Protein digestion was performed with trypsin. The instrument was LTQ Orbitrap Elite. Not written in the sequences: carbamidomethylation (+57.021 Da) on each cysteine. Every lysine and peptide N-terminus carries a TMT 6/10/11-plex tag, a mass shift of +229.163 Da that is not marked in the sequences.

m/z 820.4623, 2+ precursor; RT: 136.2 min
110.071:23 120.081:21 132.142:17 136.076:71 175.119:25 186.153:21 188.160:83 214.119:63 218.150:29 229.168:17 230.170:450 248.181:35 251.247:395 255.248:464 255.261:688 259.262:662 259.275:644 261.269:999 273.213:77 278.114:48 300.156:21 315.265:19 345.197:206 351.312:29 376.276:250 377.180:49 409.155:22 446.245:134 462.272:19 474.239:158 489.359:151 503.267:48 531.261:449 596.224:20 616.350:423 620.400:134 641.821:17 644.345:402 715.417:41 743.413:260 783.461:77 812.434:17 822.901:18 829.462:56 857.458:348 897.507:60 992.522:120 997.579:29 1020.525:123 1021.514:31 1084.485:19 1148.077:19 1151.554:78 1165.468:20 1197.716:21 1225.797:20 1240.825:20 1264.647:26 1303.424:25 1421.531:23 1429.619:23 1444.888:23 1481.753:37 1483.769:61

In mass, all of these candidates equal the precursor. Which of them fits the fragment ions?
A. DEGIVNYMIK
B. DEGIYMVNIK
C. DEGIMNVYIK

Candidate A, DEGIVNYMIK.

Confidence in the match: very high
Assigned peaks: 136.08 = immonium Y, 230.17 = whole tag, 300.16 = int EGI, 345.20 = b1, 376.28 = y1, 377.18 = int VNY, 409.16 = int NYM, 446.25 = a2, 474.24 = b2, 489.36 = y2, 503.27 = a3, 531.26 = b3, 616.35 = a4, 620.40 = y3, 644.35 = b4, 715.42 = a5, 743.41 = b5, 783.46 = y4, 829.46 = a6, 857.46 = b6, 897.51 = y5, 992.52 = a7, 1020.53 = b7, 1151.55 = b8, 1264.65 = b9